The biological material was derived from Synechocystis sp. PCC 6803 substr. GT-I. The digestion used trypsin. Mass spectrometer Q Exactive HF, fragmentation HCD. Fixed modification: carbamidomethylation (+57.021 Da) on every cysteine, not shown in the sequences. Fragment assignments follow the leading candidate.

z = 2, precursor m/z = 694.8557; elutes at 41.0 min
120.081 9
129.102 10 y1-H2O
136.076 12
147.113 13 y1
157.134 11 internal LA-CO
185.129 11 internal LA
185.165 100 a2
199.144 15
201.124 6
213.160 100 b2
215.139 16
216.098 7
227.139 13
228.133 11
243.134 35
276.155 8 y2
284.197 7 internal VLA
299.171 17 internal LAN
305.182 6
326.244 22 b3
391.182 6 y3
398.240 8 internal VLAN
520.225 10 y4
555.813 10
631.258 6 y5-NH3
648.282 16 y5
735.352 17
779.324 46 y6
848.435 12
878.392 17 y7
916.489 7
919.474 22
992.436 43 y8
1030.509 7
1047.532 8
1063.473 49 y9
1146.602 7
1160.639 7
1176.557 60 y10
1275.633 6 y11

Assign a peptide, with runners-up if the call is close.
{"IVLANVMQEDEK": "secure, 99%"}

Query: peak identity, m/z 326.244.
That peak, m/z 326.244, is b3: the first 3 residues (IVL), charge 1+.

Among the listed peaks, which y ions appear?
y1, y2, y3, y4, y5, y6, y7, y8, y9, y10 and y11.

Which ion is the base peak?
The m/z 185.165 peak is a2, meaning the first 2 residues (IV), charge 1+, minus CO.